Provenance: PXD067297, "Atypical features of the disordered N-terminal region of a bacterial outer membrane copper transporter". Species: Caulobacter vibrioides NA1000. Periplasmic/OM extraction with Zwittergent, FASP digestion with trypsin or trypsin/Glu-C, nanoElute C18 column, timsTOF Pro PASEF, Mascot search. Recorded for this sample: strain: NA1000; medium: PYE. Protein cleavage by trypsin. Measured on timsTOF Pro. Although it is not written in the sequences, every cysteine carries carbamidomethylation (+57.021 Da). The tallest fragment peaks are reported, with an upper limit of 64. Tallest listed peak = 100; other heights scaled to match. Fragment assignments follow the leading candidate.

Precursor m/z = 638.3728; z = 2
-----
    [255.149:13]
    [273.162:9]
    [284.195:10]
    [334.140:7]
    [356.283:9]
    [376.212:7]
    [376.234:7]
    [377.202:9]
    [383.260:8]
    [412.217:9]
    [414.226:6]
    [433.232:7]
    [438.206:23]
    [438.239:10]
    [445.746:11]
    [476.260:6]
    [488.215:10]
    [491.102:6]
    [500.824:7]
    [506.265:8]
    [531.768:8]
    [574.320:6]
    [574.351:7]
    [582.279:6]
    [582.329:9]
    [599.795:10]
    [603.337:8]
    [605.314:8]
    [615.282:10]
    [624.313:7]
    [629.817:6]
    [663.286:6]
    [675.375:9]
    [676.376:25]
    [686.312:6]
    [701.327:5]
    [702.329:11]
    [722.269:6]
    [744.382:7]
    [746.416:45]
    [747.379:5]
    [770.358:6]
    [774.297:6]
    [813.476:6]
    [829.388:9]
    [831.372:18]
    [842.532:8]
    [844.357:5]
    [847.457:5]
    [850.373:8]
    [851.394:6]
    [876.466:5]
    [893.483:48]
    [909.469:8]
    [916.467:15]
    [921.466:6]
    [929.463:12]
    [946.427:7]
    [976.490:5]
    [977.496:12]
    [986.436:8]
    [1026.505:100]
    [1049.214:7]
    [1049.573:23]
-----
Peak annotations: {"y5": 574.320, "y6": 675.375, "y7": 746.416, "y8": 893.483, "y10": 1049.573, "b3": 284.195, "b4": 383.260, "y8-NH3": 876.466, "y8-H2O^2+": 438.239}
Interpretation: ILGVFATQATVR 0.99
Modified residues: none | Precursor mass error: -2.8 ppm | Matched intensity: 23% | Backbone bonds with an ion: 6 of 11 | From protein: Glutamate racemase (murI, A0A0H3CCL4) | Organism: Caulobacter vibrioides | Peptide ends: one end was not made by the enzyme | Residues the ladder does not order: Q8-R12